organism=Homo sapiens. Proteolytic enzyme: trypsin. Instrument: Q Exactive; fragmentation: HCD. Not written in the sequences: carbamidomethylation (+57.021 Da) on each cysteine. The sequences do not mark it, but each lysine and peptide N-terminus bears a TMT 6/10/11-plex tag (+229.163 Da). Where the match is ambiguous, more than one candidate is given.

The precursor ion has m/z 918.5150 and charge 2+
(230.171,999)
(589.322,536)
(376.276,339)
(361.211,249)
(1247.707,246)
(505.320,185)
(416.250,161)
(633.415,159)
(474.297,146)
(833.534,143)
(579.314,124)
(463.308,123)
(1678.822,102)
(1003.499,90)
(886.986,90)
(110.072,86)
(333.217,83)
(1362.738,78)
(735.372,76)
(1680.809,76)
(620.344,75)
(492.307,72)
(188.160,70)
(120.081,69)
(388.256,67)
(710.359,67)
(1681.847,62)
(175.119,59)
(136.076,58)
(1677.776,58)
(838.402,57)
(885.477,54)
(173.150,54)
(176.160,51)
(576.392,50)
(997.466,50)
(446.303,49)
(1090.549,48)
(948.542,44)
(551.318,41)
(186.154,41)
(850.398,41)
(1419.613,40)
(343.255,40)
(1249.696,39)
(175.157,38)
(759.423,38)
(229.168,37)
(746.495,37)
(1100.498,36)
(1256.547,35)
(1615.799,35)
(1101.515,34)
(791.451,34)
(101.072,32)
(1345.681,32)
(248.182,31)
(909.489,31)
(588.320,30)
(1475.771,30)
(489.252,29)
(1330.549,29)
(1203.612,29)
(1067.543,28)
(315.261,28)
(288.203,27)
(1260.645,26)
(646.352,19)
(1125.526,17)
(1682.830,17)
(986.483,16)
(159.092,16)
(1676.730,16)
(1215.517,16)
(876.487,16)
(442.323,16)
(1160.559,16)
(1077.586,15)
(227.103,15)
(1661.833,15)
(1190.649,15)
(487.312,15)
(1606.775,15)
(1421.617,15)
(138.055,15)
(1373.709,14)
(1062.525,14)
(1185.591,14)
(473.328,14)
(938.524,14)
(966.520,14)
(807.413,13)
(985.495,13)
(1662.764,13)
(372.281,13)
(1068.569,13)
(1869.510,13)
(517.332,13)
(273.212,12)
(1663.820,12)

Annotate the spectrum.
  376.28 y1 +K
  463.31 y2 +S
  576.39 y3 +L
  633.42 y4 +G
  746.50 y5 +I
  833.53 y6 +S
  948.54 y7 +D
  1077.59 y8 +E
  1247.71 y10 +GL
  1362.74 y11 +N(+0.98)
  361.21 b1 +M
  474.30 b2 +L
  589.32 b3 +N(+0.98)
  646.35 b4 +G
  759.42 b5 +L
  1003.50 b7 +ED
  1090.55 b8 +S
  1203.61 b9 +I
  1260.65 b10 +G
  1373.71 b11 +L
  985.50 b7-H2O
  986.48 b7-NH3
  1185.59 b9-H2O
  333.22 a1
  446.30 a2
  230.17 tag ion

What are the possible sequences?
* MLN(+0.98)GLEDSIGLSK [99%]

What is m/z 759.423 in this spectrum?
The peak at m/z 759.423 comes from b5, that is, the first 5 residues (MLNGL), charge 1+.

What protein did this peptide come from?
Leucine-rich PPR motif-containing protein, mitochondrial (LRPPRC, P42704), residues 1164 to 1176.